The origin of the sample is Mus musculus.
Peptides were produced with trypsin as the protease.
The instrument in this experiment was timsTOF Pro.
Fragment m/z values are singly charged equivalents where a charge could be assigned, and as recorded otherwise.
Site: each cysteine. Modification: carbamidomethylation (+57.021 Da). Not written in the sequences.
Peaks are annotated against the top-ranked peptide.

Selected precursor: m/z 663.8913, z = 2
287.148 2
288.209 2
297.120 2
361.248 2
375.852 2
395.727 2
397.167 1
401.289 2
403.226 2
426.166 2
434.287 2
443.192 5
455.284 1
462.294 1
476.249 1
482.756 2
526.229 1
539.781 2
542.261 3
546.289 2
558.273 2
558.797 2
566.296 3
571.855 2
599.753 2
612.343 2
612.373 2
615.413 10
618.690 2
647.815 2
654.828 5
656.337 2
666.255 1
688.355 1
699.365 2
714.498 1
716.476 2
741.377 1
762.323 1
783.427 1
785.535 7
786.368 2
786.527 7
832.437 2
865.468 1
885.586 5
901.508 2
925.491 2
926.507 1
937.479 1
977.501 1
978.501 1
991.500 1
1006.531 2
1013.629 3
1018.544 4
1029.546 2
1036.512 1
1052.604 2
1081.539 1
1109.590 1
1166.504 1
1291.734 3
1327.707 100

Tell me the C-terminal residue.
Residue: arginine (R).

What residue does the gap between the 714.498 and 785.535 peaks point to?
Gap 71.037: alanine (A), residue mass 71.037.

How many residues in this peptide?
A total of 11 residues.

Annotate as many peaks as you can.
615.413 y4 | 785.535 y6 | 443.192 b4 | 1013.629 y8 | 542.261 b5 | 297.120 b3-NH3 | 434.287 y7-NH3^2 | 426.166 b4-NH3 | 401.289 y3 | 288.209 y2 | 714.498 y5 | 926.507 b8

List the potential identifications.
ANQEVAVK(hib)IIR (highly likely)

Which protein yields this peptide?
Serine/threonine-protein kinase PRP4 homolog (Prp4k, Q61136), residues 710 to 720 (not unique: other genes encoding it, 2).

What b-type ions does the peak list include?
b4, b5 and b8.